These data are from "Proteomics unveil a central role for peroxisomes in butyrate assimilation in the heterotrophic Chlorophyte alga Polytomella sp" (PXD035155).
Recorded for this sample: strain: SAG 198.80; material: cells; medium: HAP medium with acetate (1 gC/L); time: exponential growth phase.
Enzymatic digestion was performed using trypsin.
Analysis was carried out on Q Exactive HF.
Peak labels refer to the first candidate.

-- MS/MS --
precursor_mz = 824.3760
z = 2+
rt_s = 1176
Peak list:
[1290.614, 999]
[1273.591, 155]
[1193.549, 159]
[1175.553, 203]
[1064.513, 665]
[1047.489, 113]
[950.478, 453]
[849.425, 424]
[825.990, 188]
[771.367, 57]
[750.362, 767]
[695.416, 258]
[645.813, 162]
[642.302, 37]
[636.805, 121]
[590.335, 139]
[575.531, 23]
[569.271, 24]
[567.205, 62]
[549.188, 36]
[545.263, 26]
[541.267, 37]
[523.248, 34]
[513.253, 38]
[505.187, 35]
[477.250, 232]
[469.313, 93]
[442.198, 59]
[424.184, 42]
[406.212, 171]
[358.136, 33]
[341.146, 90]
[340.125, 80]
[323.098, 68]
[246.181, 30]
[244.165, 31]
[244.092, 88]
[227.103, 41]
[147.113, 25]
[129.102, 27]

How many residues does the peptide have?
Residue count: 14.

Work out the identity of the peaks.
129.102 y1-H2O | 147.113 y1 | 227.103 internal PE | 244.092 b2 | 246.181 y2 | 340.125 b3-H2O | 341.146 internal NPE | 358.136 b3 | 406.212 y3 | 477.250 y4 | 505.187 internal C[Carbamidomethyl]LAC[Carbamidomethyl] | 567.205 b5-NH3 | 590.335 y5 | 636.805 y11-H2O++ | 645.813 y11++ | 750.362 y6 | 849.425 y7 | 950.478 y8 | 1047.489 y9-NH3 | 1064.513 y9 | 1175.553 y10-H2O | 1193.549 y10 | 1273.591 y11-NH3 | 1290.614 y11

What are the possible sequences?
ENNPENTVC[Carbamidomethyl]LAC[Carbamidomethyl]VK
Assignment confidence: 0.99